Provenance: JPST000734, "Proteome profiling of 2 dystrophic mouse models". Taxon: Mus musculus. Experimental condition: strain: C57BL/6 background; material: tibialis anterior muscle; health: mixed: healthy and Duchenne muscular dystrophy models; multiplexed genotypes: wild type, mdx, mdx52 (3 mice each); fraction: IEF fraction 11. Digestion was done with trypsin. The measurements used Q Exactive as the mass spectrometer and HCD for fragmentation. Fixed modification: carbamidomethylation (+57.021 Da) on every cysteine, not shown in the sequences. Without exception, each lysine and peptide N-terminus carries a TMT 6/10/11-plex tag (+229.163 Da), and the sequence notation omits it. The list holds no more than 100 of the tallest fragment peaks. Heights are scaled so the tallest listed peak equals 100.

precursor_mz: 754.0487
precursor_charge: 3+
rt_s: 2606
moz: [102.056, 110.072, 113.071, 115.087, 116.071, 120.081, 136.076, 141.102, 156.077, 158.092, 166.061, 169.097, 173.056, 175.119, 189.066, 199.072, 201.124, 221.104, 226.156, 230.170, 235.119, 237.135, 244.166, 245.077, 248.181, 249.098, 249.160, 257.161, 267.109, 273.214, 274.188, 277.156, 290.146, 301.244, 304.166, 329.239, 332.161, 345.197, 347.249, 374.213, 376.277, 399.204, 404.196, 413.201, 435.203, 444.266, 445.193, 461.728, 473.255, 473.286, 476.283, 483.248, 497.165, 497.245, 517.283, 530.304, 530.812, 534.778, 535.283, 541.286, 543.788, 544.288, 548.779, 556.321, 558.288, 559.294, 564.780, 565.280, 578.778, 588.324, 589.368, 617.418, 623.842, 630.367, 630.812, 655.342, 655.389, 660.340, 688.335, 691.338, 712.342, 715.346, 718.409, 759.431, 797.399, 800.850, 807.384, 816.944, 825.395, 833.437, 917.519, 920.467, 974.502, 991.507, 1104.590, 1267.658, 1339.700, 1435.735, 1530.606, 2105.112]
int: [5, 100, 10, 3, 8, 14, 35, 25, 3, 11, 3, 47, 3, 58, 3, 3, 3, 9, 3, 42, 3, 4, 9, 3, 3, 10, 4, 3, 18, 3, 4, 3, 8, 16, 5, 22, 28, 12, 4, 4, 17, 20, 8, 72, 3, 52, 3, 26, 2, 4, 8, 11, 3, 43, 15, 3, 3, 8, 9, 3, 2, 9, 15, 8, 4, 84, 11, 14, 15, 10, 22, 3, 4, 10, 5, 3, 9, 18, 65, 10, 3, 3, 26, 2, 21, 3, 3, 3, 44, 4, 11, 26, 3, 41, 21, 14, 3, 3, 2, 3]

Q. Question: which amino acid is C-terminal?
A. Arginine (R).

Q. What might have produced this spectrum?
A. VN[Deamidated]DEHPAYLASDEITTVR, 99%

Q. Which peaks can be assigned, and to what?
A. 102.056: immonium E, 110.072: immonium H, 136.076: immonium Y, 141.102: PA-CO internal, 158.092: y1-NH3, 169.097: PA internal, 175.119: y1, 201.124: TV internal, 230.170: whole tag, 235.119: HP internal, 245.077: DE internal, 249.098: EH-H2O internal, 249.160: YL-CO internal, 257.161: y2-NH3, 267.109: EH internal, 274.188: y2, 277.156: YL internal, 301.244: a1, 329.239: b1, 332.161: PAY internal, 404.196: b5-H2O^2, 413.201: b5^2, 444.266: b2, 445.193: SDEI internal, 461.728: b6^2, 476.283: y4, 497.165: N[Deamidated]DEH internal, 497.245: b7^2, 541.286: b3-H2O, 543.788: y10-H2O^2, 544.288: y10-NH3^2, 559.294: b3, 578.778: b8^2, 589.368: y5, 660.340: a4, 688.335: b4, 718.409: y6, 797.399: a5, 807.384: b5-H2O, 825.395: b5, 833.437: y7, 920.467: y8, 991.507: y9, 1104.590: y10, 1267.658: y11, 1435.735: y13

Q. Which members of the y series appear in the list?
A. y1, y2, y4, y5, y6, y7, y8, y9, y10, y11 and y13.

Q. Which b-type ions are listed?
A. b1, b2, b3, b4, b5, b6, b7 and b8.